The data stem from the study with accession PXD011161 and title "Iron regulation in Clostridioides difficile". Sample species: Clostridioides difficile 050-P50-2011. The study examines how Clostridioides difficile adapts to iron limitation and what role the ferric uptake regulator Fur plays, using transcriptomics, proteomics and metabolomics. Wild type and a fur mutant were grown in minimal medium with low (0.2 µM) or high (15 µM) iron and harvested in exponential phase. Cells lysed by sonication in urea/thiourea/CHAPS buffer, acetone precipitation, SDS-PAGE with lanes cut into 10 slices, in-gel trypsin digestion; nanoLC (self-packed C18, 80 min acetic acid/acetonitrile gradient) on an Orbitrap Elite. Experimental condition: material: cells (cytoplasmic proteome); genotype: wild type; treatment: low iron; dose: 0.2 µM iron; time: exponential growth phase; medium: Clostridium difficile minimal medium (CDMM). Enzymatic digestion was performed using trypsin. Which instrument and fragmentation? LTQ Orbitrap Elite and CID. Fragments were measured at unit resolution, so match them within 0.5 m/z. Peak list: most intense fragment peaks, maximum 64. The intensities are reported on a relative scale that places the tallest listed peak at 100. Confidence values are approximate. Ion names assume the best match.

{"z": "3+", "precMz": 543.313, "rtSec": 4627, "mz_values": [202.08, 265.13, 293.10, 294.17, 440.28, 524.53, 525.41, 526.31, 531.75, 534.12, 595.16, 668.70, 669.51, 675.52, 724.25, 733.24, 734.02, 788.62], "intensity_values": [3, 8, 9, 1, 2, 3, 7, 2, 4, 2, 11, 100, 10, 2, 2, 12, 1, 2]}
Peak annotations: 265.13 = a(2), 293.10 = b(2), 440.28 = b(3), 525.41 = a(4), 595.16 = y(11)^2, 668.70 = y(12)^2, 675.52 = y(6), 733.24 = y(13)^2, 788.62 = y(7)
Peptide: YEFISSIISSIIKK (confidence 90%)
Modifications: none; Elemental formula: C77H126N16O22; Theoretical neutral mass: 1626.9233 Da; Explained intensity: 85%; Bond coverage: 5 of 13; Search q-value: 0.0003; Observed mass: 1626.917 Da; Stretches of unproven order: I4-I7, S9-K14